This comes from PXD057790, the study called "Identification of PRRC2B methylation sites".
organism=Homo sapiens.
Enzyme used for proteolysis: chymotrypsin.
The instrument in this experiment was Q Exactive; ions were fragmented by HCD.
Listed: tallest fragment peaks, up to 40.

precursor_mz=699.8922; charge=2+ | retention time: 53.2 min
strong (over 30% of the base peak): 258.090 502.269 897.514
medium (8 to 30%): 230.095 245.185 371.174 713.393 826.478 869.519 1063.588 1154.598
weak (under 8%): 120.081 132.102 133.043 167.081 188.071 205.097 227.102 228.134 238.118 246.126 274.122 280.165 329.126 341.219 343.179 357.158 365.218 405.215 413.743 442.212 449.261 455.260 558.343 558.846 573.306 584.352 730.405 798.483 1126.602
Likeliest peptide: RINSIEIAPC(cam)LL
Posterior probability: 0.99
Modified residues: carbamidomethylation on C10; Molecular formula: C61H107N17O18S; Calculated monoisotopic mass: 1397.7701 Da; Cleavages seen: 7 of 11; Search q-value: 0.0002; Source protein: Large ribosomal subunit protein bL21m (MRPL21, Q7Z2W9); Position in protein: 194-205; Observed mass: 1397.770 Da; Order not fixed by the main ion series: R1-I5
Ion assignments: y1 = 132.102 | C(cam) immonium = 133.043 | int IN = 228.134 | int PC(cam)-CO = 230.095 | y2 = 245.185 | int C(cam)L-CO = 246.126 | int PC(cam) = 258.090 | int C(cam)L = 274.122 | int APC(cam) = 329.126 | int PC(cam)L = 371.174 | y3 = 405.215 | b7²⁺ = 413.743 | int IAPC(cam) = 442.212 | b8²⁺ = 449.261 | y4 = 502.269 | y5 = 573.306 | b5 = 584.352 | b6 = 713.393 | a7 = 798.483 | b7 = 826.478 | a8 = 869.519 | b8 = 897.514 | a10 = 1126.602 | b10 = 1154.598